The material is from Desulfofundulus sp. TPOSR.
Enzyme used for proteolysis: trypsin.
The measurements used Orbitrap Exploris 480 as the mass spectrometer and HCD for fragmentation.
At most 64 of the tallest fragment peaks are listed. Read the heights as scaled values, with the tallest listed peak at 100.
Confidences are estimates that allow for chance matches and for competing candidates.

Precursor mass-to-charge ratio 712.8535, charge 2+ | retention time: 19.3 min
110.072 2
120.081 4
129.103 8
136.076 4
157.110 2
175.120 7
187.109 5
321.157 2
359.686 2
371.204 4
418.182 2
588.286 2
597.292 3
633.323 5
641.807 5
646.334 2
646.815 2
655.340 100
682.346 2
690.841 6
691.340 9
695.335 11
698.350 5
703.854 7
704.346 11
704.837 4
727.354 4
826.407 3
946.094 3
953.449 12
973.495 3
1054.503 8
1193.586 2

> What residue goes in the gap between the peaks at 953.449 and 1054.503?
For a gap of 101.054, the match is threonine (T), with residue mass 101.048.

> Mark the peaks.
y1+ (175.120), y5+ (727.354), y7+ (953.449), y8+ (1054.503), y10++ (655.340), b3+ (371.204), b6+ (698.350), b7+ (826.407), y1-H2O+ (157.110), y2-NH3+ (321.157), y9-NH3++ (597.292), y10-H2O++ (646.334), a2+ (187.109), p-NH3++ (704.346), imm. F (120.081), imm. Y (136.076)

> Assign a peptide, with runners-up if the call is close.
DVRTPEQFNYR
Confidence in the match: 99%

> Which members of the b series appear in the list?
b3, b6 and b7.

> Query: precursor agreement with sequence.
That is an error of +5.6 ppm, since the calculated m/z is 712.8495.

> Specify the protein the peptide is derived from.
NADPH-dependent 2,4-dienoyl-CoA reductase, sulfur reductase (SAMN02745219_01747, A0A1M6GIJ0, Desulfofundulus thermosubterraneus), residues 481 to 491.

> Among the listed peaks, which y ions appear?
y1, y5, y7, y8 and y10.